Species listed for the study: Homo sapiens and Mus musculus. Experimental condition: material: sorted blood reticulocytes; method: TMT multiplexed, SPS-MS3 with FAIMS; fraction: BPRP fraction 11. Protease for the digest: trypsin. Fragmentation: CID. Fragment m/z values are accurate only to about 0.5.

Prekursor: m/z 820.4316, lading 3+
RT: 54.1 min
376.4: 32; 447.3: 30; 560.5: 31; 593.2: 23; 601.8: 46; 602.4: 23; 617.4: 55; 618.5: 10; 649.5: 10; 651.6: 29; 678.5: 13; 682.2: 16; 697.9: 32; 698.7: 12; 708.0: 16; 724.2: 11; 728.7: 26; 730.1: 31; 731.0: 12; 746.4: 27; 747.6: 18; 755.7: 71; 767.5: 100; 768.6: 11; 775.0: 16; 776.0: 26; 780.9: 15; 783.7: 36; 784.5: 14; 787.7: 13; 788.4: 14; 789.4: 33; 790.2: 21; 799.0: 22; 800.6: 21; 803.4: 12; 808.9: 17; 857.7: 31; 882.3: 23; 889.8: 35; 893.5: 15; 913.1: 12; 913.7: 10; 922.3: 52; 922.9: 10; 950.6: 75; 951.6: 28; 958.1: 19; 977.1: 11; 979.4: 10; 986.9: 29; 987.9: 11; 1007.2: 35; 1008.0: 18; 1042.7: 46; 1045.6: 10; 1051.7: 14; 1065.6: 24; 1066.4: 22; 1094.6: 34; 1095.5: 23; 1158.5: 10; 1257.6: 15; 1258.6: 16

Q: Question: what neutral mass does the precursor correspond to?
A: The expression (m/z − 1.00728) × 3 evaluates to 2458.273 Da.

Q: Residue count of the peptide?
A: Its length is 21 residues.

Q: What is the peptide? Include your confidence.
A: TGISEGHTVYIVHDGFEGLAK(tmt) (0.99)

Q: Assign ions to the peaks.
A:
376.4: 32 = y1; 447.3: 30 = y2; 560.5: 31 = y3; 593.2: 23 = n/a; 601.8: 46 = y9^2; 602.4: 23 = n/a; 617.4: 55 = y4; 618.5: 10 = y4+i; 649.5: 10 = n/a; 651.6: 29 = y10^2; 678.5: 13 = n/a; 682.2: 16 = b7; 697.9: 32 = b13^2; 698.7: 12 = n/a; 708.0: 16 = y11^2; 724.2: 11 = n/a; 728.7: 26 = n/a; 730.1: 31 = y18^3; 731.0: 12 = n/a; 746.4: 27 = y5 or b14-H2O^2; 747.6: 18 = n/a; 755.7: 71 = b14^2; 767.5: 100 = n/a; 768.6: 11 = n/a; 775.0: 16 = b15-H2O^2; 776.0: 26 = n/a; 780.9: 15 = n/a; 783.7: 36 = b15^2; 784.5: 14 = n/a; 787.7: 13 = n/a; 788.4: 14 = n/a; 789.4: 33 = y12^2; 790.2: 21 = n/a; 799.0: 22 = n/a; 800.6: 21 = n/a; 803.4: 12 = n/a; 808.9: 17 = n/a; 857.7: 31 = b16^2; 882.3: 23 = b9; 889.8: 35 = y14^2; 893.5: 15 = y6; 913.1: 12 = b17-H2O^2; 913.7: 10 = n/a; 922.3: 52 = b17^2; 922.9: 10 = n/a; 950.6: 75 = y7; 951.6: 28 = y7+i; 958.1: 19 = y15^2; 977.1: 11 = n/a; 979.4: 10 = n/a; 986.9: 29 = y16^2; 987.9: 11 = n/a; 1007.2: 35 = b19^2; 1008.0: 18 = n/a; 1042.7: 46 = b20^2; 1045.6: 10 = b10; 1051.7: 14 = n/a; 1065.6: 24 = y8; 1066.4: 22 = n/a; 1094.6: 34 = y18^2; 1095.5: 23 = n/a; 1158.5: 10 = b11; 1257.6: 15 = b12; 1258.6: 16 = n/a